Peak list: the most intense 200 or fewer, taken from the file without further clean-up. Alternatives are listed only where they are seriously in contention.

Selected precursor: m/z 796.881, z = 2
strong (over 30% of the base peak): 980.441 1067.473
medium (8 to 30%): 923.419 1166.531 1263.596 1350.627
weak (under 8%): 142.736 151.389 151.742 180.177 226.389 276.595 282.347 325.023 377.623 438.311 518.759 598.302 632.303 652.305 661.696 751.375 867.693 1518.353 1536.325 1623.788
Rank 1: EISPVSGGDVNEAYR
Probability: 0.99
Mods: none
Chemical formula: C67H105N19O26
Theoretical neutral mass: 1591.7478 Da
Intensity explained: 69%
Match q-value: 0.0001
Neutral mass: 1591.747 Da
Order not shown by the fragments: E1-I2, P4-V5, G8-D9, N11-R15
Peak identities:
1067.473,y10
980.441,y9
1263.596,y12
1350.627,y13
923.419,y8
751.375,y6
652.305,y5
632.303,y12 2+

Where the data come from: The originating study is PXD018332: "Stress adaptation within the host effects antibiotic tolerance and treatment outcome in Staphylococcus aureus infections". Taxonomy: Staphylococcus aureus. Insoluble protein fraction digested with trypsin by microwave-assisted digestion (60°C, 30 min), dried, dissolved in 0.1% formic acid; nanoAcquity UPLC coupled to Q Exactive, HCD fragmentation. Experimental condition: extract: insoluble protein fraction, trypsin digest. Protease used: trypsin. What were the spectra measured on? Q Exactive.